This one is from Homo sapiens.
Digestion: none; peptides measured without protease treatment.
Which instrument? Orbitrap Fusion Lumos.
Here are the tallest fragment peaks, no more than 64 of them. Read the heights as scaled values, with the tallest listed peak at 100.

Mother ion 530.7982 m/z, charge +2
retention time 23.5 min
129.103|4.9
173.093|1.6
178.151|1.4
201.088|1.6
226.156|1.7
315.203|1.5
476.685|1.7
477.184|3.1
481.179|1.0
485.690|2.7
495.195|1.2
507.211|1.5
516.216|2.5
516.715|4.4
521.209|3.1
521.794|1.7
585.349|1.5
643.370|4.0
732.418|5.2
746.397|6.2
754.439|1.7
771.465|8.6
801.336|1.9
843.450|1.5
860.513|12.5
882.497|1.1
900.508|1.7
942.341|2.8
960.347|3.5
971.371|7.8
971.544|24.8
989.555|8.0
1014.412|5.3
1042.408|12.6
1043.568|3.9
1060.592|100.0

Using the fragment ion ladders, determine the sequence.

The precursor has m/z 530.7982 and charge 2+, which gives a neutral mass of 1059.582 Da.

y ladder from the C-terminus, baseline water + proton = 19.018:
y? 315.203: +296.185 = residues left unassigned
y? 585.349: +270.146 = a gap that fits N + R (order open)
y? 732.418: +147.069 = F
y? 860.513: +128.095 = K
y? 989.555: +129.042 = E
From the last y ion to the whole peptide (MH+): 71.03 = A

b ions, from the N-terminus, starting at a proton (1.007):
b2 201.088: +200.081 = a gap that fits A + E, or C + P (order open)
b? 746.397: +545.309 = residues left unassigned
b? 843.450: +97.053 = P
b? 971.544: +128.094 = K
Interval from the last b ion to the full peptide (MH+ less H2O): 71.03 = A

So far the sequence reads AEKF(270.146 Da)PKA, with masses in place of the unread parts.

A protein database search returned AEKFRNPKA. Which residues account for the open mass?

270.146 Da is RN, whose residues add up to 270.144.
The whole peptide comes to 1059.583 Da, against 1059.582 measured.

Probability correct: 0.99
Peak assignments:
1060.59 precursor
971.54 b8
860.51 y7
989.56 y8
746.40 b6
732.42 y6
521.79 precursor-H2O²⁺
173.09 a2
201.09 b2
585.35 y5
315.20 y3
843.45 b7